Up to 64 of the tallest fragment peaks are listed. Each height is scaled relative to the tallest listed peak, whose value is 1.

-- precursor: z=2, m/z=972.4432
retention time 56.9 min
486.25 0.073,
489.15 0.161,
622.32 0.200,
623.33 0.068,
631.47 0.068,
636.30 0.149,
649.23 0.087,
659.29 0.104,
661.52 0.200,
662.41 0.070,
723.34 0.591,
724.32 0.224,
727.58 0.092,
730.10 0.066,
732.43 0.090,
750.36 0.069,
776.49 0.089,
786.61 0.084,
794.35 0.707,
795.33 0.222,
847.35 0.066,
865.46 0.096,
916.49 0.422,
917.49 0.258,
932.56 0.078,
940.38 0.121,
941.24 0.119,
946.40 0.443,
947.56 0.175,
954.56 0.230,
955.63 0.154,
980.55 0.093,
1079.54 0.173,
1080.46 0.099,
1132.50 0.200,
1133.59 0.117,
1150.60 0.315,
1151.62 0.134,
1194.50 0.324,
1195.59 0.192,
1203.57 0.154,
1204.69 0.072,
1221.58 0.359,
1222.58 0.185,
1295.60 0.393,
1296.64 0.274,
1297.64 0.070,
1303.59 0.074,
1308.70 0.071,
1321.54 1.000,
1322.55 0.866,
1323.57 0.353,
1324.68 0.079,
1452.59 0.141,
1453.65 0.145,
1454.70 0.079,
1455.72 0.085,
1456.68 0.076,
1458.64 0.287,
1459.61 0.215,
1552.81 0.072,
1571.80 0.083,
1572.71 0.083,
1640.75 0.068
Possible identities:
  GTDVLYTDVWASM(ox)GQER [almost certain]
Mods: oxidation on M13
Calculated monoisotopic mass: 1942.8731 Da
Error: -0.6 ppm
Explained intensity: 59%
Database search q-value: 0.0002
Neutral mass: 1942.872 Da
Labelled peaks: 486.25 = b5+, 489.15 = y4+, 631.47 = b6-H2O+, 636.30 = y5+, 649.23 = b6+, 723.34 = y6+, 724.32 = y6+ 13C, 730.10 = y12++, 732.43 = b7-H2O+, 750.36 = b7+, 786.61 = y13++, 794.35 = y7+, 795.33 = y7+ 13C, 847.35 = b8-H2O+, 865.46 = b8+, 946.40 = b9-H2O+, 947.56 = b9-H2O+ 13C, 980.55 = y8+, 1079.54 = y9+, 1080.46 = y9+ 13C, 1132.50 = b10-H2O+, 1133.59 = b10-H2O+ 13C, 1150.60 = b10+, 1151.62 = b10+ 13C, 1194.50 = y10+, 1195.59 = y10+ 13C, 1203.57 = b11-H2O+, 1204.69 = b11-H2O+ 13C, 1221.58 = b11+, 1222.58 = b11+ 13C, 1295.60 = y11+, 1296.64 = y11+ 13C, 1308.70 = b12+, 1455.72 = b13+, 1456.68 = b13+ 13C, 1458.64 = y12+, 1459.61 = y12+ 13C, 1571.80 = y13+, 1572.71 = y13+ 13C, 1640.75 = b15+

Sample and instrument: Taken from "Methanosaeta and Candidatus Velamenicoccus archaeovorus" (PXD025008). Conditions of this sample: run type: fraction series; organism: Methanosaeta and Candidatus Velamenicoccus archaeovorus (enrichment culture); material: cells; medium: methanogenic medium with limonene as carbon source; extract: 10 000 S pellet (10kS cells); fraction: gel slice 01. The proteins were cleaved with trypsin. The peptide ions were fragmented by CID; the mass spectrometer was LTQ Orbitrap Velos. Fragment masses are of low resolution, good to about 0.5 m/z.